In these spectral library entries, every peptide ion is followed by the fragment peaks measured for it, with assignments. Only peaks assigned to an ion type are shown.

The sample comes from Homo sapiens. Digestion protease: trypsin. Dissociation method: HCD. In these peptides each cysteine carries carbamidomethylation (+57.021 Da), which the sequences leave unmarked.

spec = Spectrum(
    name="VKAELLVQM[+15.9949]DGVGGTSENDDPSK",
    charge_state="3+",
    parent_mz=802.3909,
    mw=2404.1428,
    peak_list=[(129.102, 26, "y1-H2O+"), (201.086, 3, "AE internal"), (228.133, 5, "VQ internal"), (228.171, 4, "b2+"), (276.100, 3, "QM[+15.9949] internal"), (314.169, 3, "y3-NH3+"), (320.091, 5, "M[+15.9949]DG internal"), (331.198, 35, "y3+"), (427.256, 4, "AELL internal"), (428.250, 4, "b4+"), (442.268, 4, "KAEL internal"), (446.223, 10, "y4+"), (541.332, 11, "b5+"), (544.726, 4, "y11-H2O++"), (545.228, 4, "y11-NH3++"), (600.818, 11, "b11++"), (626.426, 4, "a6+"), (654.420, 31, "b6+"), (675.295, 14, "y6+"), (753.484, 29, "b7+"), (796.720, 9, "precursor-NH3+++"), (804.333, 11, "y7+"), (881.553, 5, "b8+"), (891.372, 28, "y8+"), (992.416, 10, "y9+"), (1049.435, 22, "y10+"), (1088.443, 15, "y11-H2O+"), (1106.463, 100, "y11+"), (1143.609, 3, "b10+"), (1200.624, 8, "b11+"), (1262.544, 5, "y13+"), (1299.709, 5, "b12+")]
)
Est. probability: 0.99

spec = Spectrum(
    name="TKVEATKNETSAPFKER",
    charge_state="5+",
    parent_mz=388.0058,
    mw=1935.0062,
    peak_list=[(120.081, 6, "F immonium"), (131.081, 7, "SA-CO internal"), (159.075, 6, "SA internal"), (175.118, 41, "y1+"), (201.123, 7, "VE-CO internal"), (212.138, 7, "b2-H2O+"), (217.132, 15, "PF-CO internal"), (226.081, 2, "NE-H2O internal"), (229.117, 3, "VE internal"), (230.149, 16, "b2+"), (244.092, 3, "NE internal"), (245.128, 3, "PF internal"), (290.164, 2, "y4++"), (304.160, 14, "y2+"), (311.206, 3, "b3-H2O+"), (329.218, 4, "b3+"), (338.691, 100, "y5++"), (374.208, 12, "y6++"), (417.727, 13, "y7++"), (428.245, 3, "KVEA internal"), (432.252, 35, "y3+"), (458.258, 3, "b4+"), (468.249, 10, "y8++"), (469.909, 3, "y12+++"), (493.589, 8, "y13+++"), (523.768, 3, "y9-H2O++"), (579.322, 34, "y4+"), (580.789, 2, "y10-H2O++"), (589.790, 14, "y10++"), (676.375, 56, "y5+"), (747.408, 3, "y6+"), (834.442, 8, "y7+")]
)
Est. probability: 0.99

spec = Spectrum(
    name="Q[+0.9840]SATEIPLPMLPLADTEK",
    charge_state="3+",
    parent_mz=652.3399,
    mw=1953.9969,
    peak_list=[(129.103, 4, "y1-H2O+"), (130.087, 3, "y1-NH3+"), (147.113, 6, "y1+"), (199.071, 3, "b2-H2O+"), (270.109, 4, "b3-H2O+"), (282.180, 2, "PLA internal"), (284.124, 3, "ATE-H2O internal"), (302.135, 2, "ATE internal"), (308.196, 2, "PLP internal"), (324.229, 3, "IPL internal"), (342.185, 9, "LPM internal"), (344.182, 3, "TEI internal"), (371.157, 20, "b4-H2O+"), (377.203, 9, "y3+"), (387.206, 16, "y7++"), (397.209, 6, "PLAD internal"), (439.237, 5, "PLPM internal"), (492.230, 6, "y4+"), (498.254, 3, "PLADT internal"), (500.200, 18, "b5-H2O+"), (518.209, 5, "b5+"), (552.323, 3, "PLPML internal"), (557.795, 12, "y10++"), (563.268, 13, "y5+"), (603.303, 2, "a6+"), (613.283, 12, "b6-H2O+"), (627.301, 4, "PLADTE internal"), (631.295, 9, "b6+"), (676.353, 8, "y6+"), (710.339, 5, "b7-H2O+"), (755.396, 6, "y7-H2O+"), (773.405, 100, "y7+"), (823.425, 4, "b8-H2O+"), (841.433, 6, "b8+"), (886.490, 23, "y8+"), (1017.530, 6, "y9+"), (1069.531, 2, "b10+"), (1114.583, 20, "y10+")]
)
Est. probability: 0.99

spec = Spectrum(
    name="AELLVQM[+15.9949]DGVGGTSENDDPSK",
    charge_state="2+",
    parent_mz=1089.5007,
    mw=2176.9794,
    peak_list=[(173.092, 8, "a2+"), (201.087, 39, "b2+"), (314.171, 97, "b3+"), (331.197, 79, "y3+"), (399.257, 12, "a4+"), (427.254, 53, "b4+"), (446.224, 16, "y4+"), (498.326, 10, "a5+"), (526.323, 12, "b5+"), (561.252, 12, "y5+"), (826.836, 12, "y16++"), (876.366, 11, "y17++"), (932.914, 12, "y18++"), (1049.437, 41, "y10+"), (1106.458, 100, "y11+"), (1262.550, 36, "y13+"), (1377.571, 34, "y14+")]
)
Est. probability: 0.99